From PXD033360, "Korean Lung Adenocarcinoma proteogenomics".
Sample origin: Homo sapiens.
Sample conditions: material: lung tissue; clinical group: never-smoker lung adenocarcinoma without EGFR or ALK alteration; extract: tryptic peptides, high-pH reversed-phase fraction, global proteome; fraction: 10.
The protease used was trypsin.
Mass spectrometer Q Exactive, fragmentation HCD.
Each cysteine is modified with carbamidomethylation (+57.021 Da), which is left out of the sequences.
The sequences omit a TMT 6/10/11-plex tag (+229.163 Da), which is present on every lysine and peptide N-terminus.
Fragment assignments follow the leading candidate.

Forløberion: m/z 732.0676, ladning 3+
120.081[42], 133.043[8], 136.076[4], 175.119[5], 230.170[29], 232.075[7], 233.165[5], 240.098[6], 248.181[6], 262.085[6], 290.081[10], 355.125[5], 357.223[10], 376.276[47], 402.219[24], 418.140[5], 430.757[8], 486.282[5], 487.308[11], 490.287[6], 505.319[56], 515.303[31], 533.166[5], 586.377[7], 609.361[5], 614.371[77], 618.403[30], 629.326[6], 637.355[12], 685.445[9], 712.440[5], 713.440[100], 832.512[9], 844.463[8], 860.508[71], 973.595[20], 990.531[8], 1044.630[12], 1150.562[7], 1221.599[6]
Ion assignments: 376.28 = y1 +K, 505.32 = y2 +E, 618.40 = y3 +I, 990.53 = y6 +EQD, 1150.56 = y7 +C, 1221.60 = y8 +A, 402.22 = b2 +GD, 515.30 = b3 +I, 614.37 = b4 +V, 713.44 = b5 +V, 860.51 = b6 +F, 973.60 = b7 +L, 1044.63 = b8 +A, 844.46 = y5-NH3, 487.31 = a3, 586.38 = a4, 685.45 = a5, 832.51 = a6, 232.08 = internal AC, 262.09 = internal CE-CO, 290.08 = internal CE, 418.14 = internal CEQ, 533.17 = internal CEQD, 120.08 = Imm-F, 133.04 = Imm-C(cam), 230.17 = cleaved tag
Ranking:
1. GDIVVFLACEQDIEK (0.99)
Modified residues: only the fixed ones
Calculated mass: 2193.1757 Da
Bonds covered: 11 of 14
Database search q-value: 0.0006
Protein's organism: Homo sapiens
Observed mass: 2193.181 Da
Order taken from the database: G1-D2, E10-D12